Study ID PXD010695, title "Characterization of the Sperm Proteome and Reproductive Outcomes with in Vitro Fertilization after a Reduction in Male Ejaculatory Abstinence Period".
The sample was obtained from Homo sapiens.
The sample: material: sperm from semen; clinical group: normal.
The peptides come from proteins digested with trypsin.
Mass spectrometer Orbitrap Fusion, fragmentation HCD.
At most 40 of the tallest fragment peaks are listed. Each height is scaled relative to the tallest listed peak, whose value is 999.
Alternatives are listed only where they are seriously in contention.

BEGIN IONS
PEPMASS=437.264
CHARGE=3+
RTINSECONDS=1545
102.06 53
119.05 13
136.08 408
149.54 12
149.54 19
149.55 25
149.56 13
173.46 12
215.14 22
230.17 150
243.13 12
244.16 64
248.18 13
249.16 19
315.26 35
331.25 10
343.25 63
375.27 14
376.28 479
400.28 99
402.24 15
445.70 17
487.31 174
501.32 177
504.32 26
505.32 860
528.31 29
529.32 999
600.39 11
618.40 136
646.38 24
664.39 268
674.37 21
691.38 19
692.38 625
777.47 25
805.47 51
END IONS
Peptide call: (tmt)-IGEYLEK(tmt) (confidence 0.99)
Calculated mass: 1308.7695 Da
Share of listed intensity explained: 94%
Cleavages seen: 6 of 6
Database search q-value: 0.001
Residues whose order the peaks leave open: none
Fragment matches: [(102.06, "immonium E"), (136.08, "immonium Y"), (215.14, "int(LE-CO)"), (230.17, "intact tag"), (243.13, "int(LE)"), (244.16, "y(2)-H2O++"), (315.26, "a(1)"), (343.25, "b(1)"), (376.28, "y(1)"), (400.28, "b(2)"), (487.31, "y(2)-H2O"), (501.32, "a(3)"), (505.32, "y(2)"), (529.32, "b(3)"), (600.39, "y(3)-H2O"), (618.40, "y(3)"), (664.39, "a(4)"), (674.37, "b(4)-H2O"), (692.38, "b(4)"), (777.47, "a(5)"), (805.47, "b(5)")]